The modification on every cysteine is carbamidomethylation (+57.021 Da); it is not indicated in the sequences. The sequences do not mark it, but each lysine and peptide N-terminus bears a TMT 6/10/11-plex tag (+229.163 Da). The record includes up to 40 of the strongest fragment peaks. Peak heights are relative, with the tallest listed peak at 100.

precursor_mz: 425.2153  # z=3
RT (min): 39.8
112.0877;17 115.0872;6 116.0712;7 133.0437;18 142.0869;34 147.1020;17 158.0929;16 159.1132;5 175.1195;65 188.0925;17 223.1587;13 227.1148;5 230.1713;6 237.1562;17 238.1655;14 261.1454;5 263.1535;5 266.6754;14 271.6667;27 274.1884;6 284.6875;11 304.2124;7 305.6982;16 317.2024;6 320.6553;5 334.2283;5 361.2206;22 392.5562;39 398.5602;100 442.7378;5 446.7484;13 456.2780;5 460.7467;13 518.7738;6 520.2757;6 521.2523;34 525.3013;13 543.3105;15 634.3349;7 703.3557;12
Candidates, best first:
1. SRS[Phospho]LCSVR, probability 99%
Mods: phosphorylation on S3
Calculated monoisotopic mass: 1272.6213 Da
Error: +2.2 ppm
Matched intensity: 46%
Bonds covered: 7 of 7
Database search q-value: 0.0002
Protein's organism: Mus musculus
Neutral mass: 1272.624 Da
Order taken from the database: none
Assignments: 175.1195 y1 | 274.1884 y2 | 361.2206 y3 | 521.2523 y4 | 634.3349 y5 | 317.2024 b1 | 237.1562 b2^2 | 320.6553 b3^2 | 158.0929 y1-NH3 | 703.3557 y6-H3PO4 | 456.2780 b2-NH3 | 271.6667 b3-H3PO4^2 | 392.5562 precursor-H3PO4^3 | 112.0877 imm R-NH3 | 133.0437 imm C(cam) | 230.1713 tag ion

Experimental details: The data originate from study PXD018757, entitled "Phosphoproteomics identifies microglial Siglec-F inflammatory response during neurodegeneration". The sample was taken from Mus musculus. Protease for the digest: trypsin. Fragmentation was carried out by HCD.